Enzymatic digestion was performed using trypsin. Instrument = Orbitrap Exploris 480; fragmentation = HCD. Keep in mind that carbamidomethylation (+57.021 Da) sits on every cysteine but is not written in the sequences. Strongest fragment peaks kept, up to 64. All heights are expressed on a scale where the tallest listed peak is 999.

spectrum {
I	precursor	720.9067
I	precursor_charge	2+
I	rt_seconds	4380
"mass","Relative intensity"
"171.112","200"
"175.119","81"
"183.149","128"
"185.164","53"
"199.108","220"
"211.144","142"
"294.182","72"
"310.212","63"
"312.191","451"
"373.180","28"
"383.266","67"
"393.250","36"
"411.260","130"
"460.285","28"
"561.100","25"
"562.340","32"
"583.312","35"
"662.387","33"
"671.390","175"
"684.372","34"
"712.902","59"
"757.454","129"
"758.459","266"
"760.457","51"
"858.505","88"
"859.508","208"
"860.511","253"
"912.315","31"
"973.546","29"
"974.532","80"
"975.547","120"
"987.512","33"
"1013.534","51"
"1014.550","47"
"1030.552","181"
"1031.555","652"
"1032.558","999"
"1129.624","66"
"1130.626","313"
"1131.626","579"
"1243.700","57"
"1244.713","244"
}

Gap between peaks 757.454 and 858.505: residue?
Spacing 101.051 -> threonine (T), residue mass 101.048.

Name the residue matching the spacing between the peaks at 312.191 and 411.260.
A residue mass of 99.068, that of valine (V), matches the observed gap of 99.069.

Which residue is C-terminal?
R = arginine.

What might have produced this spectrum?
TPLVGDTPVTATIR (prob. 99%)

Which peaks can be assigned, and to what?
m/z 175.119: y1
m/z 460.285: y4
m/z 757.454: y7
m/z 858.505: y8
m/z 1030.552: y10
m/z 1129.624: y11
m/z 199.108: b2
m/z 312.191: b3
m/z 411.260: b4
m/z 583.312: b6
m/z 1013.534: y10-NH3
m/z 294.182: b3-H2O
m/z 393.250: b4-H2O
m/z 171.112: a2
m/z 383.266: a4
m/z 310.212: int. PLV

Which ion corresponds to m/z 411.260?
The peak at m/z 411.260 is the ion b4, which here means the first 4 residues (TPLV), charge 1+.